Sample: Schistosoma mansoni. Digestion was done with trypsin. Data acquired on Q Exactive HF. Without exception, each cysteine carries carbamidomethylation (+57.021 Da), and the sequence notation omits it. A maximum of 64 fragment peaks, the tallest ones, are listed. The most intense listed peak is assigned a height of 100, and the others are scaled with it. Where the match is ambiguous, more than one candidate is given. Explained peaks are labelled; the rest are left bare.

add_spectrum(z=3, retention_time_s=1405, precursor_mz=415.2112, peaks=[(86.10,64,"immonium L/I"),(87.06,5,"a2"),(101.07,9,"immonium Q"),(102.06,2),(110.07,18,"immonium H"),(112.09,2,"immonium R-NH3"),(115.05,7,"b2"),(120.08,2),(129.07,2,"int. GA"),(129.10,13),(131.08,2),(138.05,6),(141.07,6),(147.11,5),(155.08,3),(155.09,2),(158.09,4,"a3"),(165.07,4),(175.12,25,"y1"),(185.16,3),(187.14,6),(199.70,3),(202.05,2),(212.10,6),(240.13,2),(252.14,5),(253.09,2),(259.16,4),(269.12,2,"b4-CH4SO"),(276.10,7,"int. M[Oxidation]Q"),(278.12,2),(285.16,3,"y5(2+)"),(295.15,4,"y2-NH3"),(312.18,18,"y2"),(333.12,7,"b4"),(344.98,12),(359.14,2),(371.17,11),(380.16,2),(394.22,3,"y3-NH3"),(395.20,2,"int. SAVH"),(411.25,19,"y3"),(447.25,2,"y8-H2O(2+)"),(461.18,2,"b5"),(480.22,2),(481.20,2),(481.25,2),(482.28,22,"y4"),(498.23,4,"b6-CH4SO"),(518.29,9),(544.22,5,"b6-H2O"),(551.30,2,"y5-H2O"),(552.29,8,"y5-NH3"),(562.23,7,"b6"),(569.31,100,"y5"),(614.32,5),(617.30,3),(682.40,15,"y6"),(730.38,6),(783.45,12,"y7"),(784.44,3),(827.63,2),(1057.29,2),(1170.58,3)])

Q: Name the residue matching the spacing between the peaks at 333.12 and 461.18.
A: For a gap of 128.06, the match is glutamine (Q), with residue mass 128.06.

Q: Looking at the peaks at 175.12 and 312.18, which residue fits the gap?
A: The gap amounts to 137.06; the matching residue is histidine (H) at residue mass 137.06.

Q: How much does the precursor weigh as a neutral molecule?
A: It comes to 1242.612 Da, via (m/z − 1.00728) × 3.

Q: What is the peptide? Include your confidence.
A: GGAM[Oxidation]QTISAVHR, confident